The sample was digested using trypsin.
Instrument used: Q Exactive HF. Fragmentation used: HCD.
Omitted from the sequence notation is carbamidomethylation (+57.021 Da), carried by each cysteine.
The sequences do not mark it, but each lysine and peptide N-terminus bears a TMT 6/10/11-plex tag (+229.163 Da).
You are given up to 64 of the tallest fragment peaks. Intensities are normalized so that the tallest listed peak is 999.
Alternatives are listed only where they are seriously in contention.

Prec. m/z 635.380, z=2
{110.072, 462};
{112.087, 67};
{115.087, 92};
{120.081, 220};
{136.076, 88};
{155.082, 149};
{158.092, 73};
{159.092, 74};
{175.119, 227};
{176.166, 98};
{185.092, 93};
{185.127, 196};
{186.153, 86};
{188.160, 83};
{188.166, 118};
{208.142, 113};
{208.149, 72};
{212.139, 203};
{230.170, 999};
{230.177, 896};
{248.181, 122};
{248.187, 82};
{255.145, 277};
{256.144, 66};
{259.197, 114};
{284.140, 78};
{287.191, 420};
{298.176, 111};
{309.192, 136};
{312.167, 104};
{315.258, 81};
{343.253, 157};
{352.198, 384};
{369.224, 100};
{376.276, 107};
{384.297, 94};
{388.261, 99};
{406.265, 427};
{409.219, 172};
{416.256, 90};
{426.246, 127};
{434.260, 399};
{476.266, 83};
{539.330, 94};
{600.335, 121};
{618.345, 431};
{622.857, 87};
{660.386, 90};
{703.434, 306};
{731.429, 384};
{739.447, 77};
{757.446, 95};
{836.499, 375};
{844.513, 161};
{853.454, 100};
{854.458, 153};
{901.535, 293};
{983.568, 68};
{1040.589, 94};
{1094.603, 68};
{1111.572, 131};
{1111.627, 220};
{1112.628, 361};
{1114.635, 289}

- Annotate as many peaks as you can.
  {"175.119": "y1+ +R", "369.224": "y3+ +PP", "426.246": "y4+ +G", "539.330": "y5+ +L", "739.447": "y7+ +SI", "836.499": "y8+ +P", "983.568": "y9+ +F", "287.191": "b1+ +G", "434.260": "b2+ +F", "618.345": "b4+ +PS", "731.429": "b5+ +I", "844.513": "b6+ +L", "901.535": "b7+ +G", "158.092": "y1-NH3+", "255.145": "y2-NH3+", "352.198": "y3-NH3+", "409.219": "y4-NH3+", "600.335": "b4-H2O+", "259.197": "a1+", "406.265": "a2+", "703.434": "a5+", "155.082": "int. GP", "185.092": "int. PS", "298.176": "int. PSI", "112.087": "imm R-NH3", "120.081": "imm F", "230.170": "intact tag"}

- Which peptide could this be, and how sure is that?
  GFPSILGPPR
Assignment confidence: very high, 99%

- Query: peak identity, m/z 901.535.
  Identity of m/z 901.535: b7+ - the first 7 residues (GFPSILG), charge 1+.

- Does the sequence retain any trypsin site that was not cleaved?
  No site was missed.